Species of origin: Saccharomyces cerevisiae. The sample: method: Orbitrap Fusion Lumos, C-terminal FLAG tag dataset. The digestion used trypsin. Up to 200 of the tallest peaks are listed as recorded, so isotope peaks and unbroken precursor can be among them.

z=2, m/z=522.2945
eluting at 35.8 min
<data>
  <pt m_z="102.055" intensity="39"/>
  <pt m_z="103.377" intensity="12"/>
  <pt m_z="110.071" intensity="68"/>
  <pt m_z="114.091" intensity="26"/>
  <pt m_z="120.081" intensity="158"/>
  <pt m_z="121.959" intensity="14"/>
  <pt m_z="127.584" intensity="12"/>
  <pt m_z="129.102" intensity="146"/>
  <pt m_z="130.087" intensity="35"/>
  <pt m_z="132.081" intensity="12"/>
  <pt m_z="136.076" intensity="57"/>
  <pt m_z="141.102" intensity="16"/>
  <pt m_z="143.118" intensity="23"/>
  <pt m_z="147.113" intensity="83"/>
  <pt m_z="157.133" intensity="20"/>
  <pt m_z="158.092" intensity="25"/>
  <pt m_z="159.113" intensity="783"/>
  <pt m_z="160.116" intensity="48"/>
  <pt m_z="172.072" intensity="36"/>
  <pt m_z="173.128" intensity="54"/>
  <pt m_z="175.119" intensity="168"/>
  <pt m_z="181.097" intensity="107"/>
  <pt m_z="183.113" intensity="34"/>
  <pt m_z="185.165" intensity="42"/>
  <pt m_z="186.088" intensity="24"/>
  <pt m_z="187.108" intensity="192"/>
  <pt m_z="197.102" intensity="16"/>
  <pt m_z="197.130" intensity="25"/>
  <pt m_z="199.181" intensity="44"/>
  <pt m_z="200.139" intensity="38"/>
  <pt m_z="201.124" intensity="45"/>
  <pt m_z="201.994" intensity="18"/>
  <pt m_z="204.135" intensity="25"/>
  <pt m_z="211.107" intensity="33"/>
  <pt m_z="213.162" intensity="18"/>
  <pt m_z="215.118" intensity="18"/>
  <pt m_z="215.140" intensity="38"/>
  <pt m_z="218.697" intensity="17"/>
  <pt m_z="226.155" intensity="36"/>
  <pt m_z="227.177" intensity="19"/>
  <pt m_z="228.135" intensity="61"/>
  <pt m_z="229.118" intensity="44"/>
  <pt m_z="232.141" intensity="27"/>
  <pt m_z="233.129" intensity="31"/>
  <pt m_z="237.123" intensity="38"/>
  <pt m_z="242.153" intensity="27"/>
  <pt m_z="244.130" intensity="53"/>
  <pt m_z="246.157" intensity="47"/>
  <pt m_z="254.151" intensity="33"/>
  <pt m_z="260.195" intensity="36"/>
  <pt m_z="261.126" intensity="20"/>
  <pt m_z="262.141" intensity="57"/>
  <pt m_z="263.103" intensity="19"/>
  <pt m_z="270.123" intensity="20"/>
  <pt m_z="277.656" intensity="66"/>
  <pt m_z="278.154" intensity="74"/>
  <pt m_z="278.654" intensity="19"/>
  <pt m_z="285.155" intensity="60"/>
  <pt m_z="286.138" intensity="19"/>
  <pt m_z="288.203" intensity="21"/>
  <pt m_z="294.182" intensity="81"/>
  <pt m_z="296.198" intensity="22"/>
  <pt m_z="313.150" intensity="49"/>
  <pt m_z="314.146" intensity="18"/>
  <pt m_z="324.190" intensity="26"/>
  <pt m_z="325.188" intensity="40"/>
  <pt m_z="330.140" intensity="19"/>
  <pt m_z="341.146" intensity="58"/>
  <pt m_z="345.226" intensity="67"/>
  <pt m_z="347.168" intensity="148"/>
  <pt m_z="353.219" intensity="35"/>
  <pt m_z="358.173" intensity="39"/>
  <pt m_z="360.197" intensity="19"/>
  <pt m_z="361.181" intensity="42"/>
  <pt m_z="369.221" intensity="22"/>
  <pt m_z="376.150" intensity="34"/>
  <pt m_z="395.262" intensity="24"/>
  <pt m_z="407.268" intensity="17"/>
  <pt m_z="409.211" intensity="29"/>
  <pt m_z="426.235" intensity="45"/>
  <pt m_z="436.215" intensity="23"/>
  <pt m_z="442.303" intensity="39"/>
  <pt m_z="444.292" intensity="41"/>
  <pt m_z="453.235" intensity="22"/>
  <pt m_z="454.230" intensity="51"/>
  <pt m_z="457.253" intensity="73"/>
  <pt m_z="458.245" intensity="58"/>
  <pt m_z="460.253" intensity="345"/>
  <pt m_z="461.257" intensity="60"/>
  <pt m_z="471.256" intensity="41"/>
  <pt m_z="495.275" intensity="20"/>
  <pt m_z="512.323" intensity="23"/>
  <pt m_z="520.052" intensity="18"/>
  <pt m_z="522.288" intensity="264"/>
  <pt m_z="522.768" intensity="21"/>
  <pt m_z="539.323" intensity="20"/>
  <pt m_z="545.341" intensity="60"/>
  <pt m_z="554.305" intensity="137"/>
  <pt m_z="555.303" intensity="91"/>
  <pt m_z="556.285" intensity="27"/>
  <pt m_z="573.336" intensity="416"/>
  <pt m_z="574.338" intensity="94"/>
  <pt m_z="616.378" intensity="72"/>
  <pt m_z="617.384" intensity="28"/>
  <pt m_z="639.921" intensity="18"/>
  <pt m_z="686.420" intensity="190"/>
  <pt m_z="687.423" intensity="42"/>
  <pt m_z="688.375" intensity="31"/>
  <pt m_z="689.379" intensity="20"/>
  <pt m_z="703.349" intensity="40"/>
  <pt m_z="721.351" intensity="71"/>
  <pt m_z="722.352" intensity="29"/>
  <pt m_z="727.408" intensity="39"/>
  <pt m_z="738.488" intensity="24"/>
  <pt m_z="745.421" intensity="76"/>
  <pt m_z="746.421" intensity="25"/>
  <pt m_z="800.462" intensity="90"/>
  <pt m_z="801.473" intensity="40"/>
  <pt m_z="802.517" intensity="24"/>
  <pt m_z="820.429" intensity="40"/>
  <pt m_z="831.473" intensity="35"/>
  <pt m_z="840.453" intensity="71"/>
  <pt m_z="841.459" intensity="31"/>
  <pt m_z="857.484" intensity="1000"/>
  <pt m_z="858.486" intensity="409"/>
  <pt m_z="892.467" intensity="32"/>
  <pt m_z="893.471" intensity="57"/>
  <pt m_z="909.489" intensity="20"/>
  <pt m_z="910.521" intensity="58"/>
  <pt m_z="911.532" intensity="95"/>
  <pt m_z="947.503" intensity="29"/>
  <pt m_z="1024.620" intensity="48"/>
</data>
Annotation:
ion	m/z
y1-NH3	158.092
a2	159.113
a2 iso1	160.116
int(GN)	172.072
y1	175.119
b2	187.108
int(LI-CO)	199.181
int(NL-CO)	200.139
int(LI)	227.177
int(NL)	228.135
b3	244.130
int(GNL)	285.155
int(LGD)	286.138
y3-NH3	330.140
b4-NH3	341.146
y3	347.168
b4	358.173
b5-NH3	454.230
y4	460.253
y4 iso1	461.257
b5	471.256
y5	573.336
y5 iso1	574.338
y6	686.420
y6 iso1	687.423
y7	800.462
y8-NH3	840.453
y8-NH3 iso1	841.459
y8	857.484
y8 iso1	858.486
Rank 1: SVGNLILGDR
Confidence: confident, 99%
Molecular formula: C44H78N14O15
Bonds covered: 7 of 9
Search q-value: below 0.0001
Precursor neutral mass: 1042.574 Da
Order not shown by the fragments: S1-V2, G8-D9